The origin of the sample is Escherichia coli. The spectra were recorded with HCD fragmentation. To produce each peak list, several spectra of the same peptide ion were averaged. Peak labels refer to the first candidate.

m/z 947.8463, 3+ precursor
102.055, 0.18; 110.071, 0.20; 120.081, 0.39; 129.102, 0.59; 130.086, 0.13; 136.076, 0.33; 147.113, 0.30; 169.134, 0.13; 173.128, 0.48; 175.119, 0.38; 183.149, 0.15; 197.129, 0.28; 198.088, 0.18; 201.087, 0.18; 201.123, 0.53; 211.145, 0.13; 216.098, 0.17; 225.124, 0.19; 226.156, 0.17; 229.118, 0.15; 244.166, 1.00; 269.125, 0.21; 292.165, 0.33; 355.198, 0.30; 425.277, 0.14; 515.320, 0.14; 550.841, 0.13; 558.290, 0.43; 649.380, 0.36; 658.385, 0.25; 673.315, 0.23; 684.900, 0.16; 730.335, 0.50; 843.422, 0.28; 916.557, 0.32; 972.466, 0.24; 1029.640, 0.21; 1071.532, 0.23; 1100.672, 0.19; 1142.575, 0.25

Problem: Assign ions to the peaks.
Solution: 102.055 [immonium E], 129.102 [y1-H2O], 130.086 [y1-NH3], 136.076 [immonium Y], 147.113 [y1], 173.128 [a2], 183.149 [PI-CO internal], 198.088 [NT-H2O internal], 201.087 [AE internal], 201.123 [b2], 211.145 [PI internal], 216.098 [NT internal], 226.156 [y2-H2O], 229.118 [VE internal], 244.166 [y2], 292.165 [YK internal], 355.198 [y3-H2O], 425.277 [PITL internal], 515.320 [b9^2], 550.841 [b10^2], 558.290 [y5], 649.380 [b12-H2O^2], 658.385 [b12^2], 673.315 [y6], 684.900 [b13-H2O^2], 730.335 [y7], 843.422 [y8], 916.557 [b8], 972.466 [y9], 1029.640 [b9], 1071.532 [y10], 1100.672 [b10], 1142.575 [y11]

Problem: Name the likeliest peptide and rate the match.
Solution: TVYKPITLLANTAAEIAVELGN(deam)GQEPK
Estimated probability: 99%

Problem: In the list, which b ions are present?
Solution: b2, b8, b9, b10 and b12.

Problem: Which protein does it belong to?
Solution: D-xylose-binding periplasmic protein (xylF, P37387), residues 262 to 288.

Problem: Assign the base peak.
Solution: m/z 244.166 is assigned as y2, that is, the last 2 residues (PK), charge 1+.

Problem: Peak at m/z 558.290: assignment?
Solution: Peak at m/z 558.290, assigned y5: the last 5 residues (GQEPK), charge 1+.